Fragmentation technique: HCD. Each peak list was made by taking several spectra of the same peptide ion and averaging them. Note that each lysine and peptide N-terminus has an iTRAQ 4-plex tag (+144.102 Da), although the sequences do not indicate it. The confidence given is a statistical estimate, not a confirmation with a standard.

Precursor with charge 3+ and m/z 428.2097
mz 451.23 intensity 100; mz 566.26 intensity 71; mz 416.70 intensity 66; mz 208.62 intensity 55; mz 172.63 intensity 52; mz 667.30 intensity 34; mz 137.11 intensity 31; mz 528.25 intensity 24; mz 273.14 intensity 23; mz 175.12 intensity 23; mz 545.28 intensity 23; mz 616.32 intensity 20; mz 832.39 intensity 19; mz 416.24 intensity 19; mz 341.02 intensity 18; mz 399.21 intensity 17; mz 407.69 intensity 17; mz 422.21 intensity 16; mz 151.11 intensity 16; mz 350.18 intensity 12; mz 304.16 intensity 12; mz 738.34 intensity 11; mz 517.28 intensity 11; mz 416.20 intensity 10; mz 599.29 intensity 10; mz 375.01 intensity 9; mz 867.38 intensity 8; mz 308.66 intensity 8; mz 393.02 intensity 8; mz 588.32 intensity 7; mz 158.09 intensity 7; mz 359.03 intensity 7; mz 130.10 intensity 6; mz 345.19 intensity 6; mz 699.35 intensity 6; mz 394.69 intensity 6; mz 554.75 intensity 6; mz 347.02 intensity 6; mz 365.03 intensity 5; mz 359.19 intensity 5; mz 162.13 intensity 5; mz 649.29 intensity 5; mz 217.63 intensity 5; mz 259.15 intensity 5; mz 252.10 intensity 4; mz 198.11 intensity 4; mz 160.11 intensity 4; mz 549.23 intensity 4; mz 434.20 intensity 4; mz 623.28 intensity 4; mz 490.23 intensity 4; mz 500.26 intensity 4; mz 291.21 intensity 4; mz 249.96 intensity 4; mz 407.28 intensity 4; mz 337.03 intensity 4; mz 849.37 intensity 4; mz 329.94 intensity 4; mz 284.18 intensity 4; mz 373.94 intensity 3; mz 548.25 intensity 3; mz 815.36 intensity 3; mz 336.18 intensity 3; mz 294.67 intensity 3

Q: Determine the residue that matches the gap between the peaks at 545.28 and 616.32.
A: The gap comes to 71.04. The residue that fits is alanine (A), residue mass 71.04.

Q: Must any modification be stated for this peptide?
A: No, there is none to report.

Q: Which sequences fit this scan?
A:
- RDEATDFER (prob. 99%)

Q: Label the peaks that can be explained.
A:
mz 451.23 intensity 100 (y_3); mz 566.26 intensity 71 (y_4); mz 416.70 intensity 66 (b_6²⁺); mz 208.62 intensity 55 (b_2²⁺); mz 172.63 intensity 52 (unassigned); mz 667.30 intensity 34 (y_5); mz 137.11 intensity 31 (unassigned); mz 528.25 intensity 24 (b_3-NH3); mz 273.14 intensity 23 (b_3²⁺); mz 175.12 intensity 23 (y_1); mz 545.28 intensity 23 (b_3); mz 616.32 intensity 20 (b_4); mz 832.39 intensity 19 (b_6); mz 416.24 intensity 19 (b_2); mz 341.02 intensity 18 (unassigned); mz 399.21 intensity 17 (b_2-NH3); mz 407.69 intensity 17 (b_6-H2O²⁺); mz 422.21 intensity 16 (parent-H2O³⁺); mz 151.11 intensity 16 (b_1²⁺); mz 350.18 intensity 12 (b_5-H2O²⁺); mz 304.16 intensity 12 (y_2); mz 738.34 intensity 11 (y_6); mz 517.28 intensity 11 (a_3); mz 416.20 intensity 10 (unassigned); mz 599.29 intensity 10 (b_4-NH3); mz 375.01 intensity 9 (unassigned); mz 867.38 intensity 8 (y_7); mz 308.66 intensity 8 (b_4²⁺); mz 393.02 intensity 8 (unassigned); mz 588.32 intensity 7 (a_4); mz 158.09 intensity 7 (y_1-NH3); mz 359.03 intensity 7 (unassigned); mz 130.10 intensity 6 (unassigned); mz 345.19 intensity 6 (unassigned); mz 699.35 intensity 6 (b_5-H2O); mz 394.69 intensity 6 (unassigned); mz 554.75 intensity 6 (b_8²⁺); mz 347.02 intensity 6 (unassigned); mz 365.03 intensity 5 (unassigned); mz 359.19 intensity 5 (b_5²⁺); mz 162.13 intensity 5 (unassigned); mz 649.29 intensity 5 (y_5-H2O); mz 217.63 intensity 5 (unassigned); mz 259.15 intensity 5 (unassigned); mz 252.10 intensity 4 (unassigned); mz 198.11 intensity 4 (unassigned); mz 160.11 intensity 4 (unassigned); mz 549.23 intensity 4 (y_4-NH3); mz 434.20 intensity 4 (unassigned); mz 623.28 intensity 4 (unassigned); mz 490.23 intensity 4 (b_7²⁺); mz 500.26 intensity 4 (unassigned); mz 291.21 intensity 4 (unassigned); mz 249.96 intensity 4 (unassigned); mz 407.28 intensity 4 (unassigned); mz 337.03 intensity 4 (unassigned); mz 849.37 intensity 4 (y_7-H2O); mz 329.94 intensity 4 (unassigned); mz 284.18 intensity 4 (unassigned); mz 373.94 intensity 3 (unassigned); mz 548.25 intensity 3 (y_4-H2O); mz 815.36 intensity 3 (b_6-NH3); mz 336.18 intensity 3 (unassigned); mz 294.67 intensity 3 (unassigned)

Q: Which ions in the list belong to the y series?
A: y1, y2, y3, y4, y5, y6 and y7.